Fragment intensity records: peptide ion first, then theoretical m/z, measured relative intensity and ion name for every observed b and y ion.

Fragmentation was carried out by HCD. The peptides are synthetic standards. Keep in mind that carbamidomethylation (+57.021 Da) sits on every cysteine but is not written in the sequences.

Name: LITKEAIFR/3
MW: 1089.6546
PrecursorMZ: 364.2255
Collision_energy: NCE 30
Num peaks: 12
175.119 15 y1+
227.175 4 b2+
322.187 21 y2+
382.227 18 y6++
432.751 17 y7++
435.271 13 y3+
489.293 5 y8++
506.309 44 y4+
635.351 100 y5+
656.398 2 b6+
763.446 18 y6+
864.494 10 y7+

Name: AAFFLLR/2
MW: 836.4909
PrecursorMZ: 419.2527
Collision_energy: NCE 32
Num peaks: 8
143.081 21 b2+
175.119 36 y1+
288.203 13 y2+
290.150 5 b3+
401.287 60 y3+
548.355 100 y4+
695.424 78 y5+
766.461 13 y6+

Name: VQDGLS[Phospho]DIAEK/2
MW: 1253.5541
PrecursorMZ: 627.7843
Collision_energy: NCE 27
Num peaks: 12
147.113 17 y1+
228.134 78 b2+
276.155 10 y2+
343.161 21 b3+
347.193 20 y3+
400.183 5 b4+
460.277 11 y4+
575.304 6 y5+
578.250 32 y10++
742.302 18 y6+
912.407 23 y8+
1027.434 100 y9+

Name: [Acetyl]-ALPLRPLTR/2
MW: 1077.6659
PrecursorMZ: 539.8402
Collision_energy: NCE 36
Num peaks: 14
175.119 100 y1+
227.139 19 b2+
276.167 6 y2+
321.706 4 y5++
324.192 9 b3+
426.774 75 y7++
483.316 18 y8++
486.303 83 y4+
593.377 24 b5+
642.405 3 y5+
755.489 3 y6+
803.514 6 b7+
852.541 15 y7+
904.561 34 b8+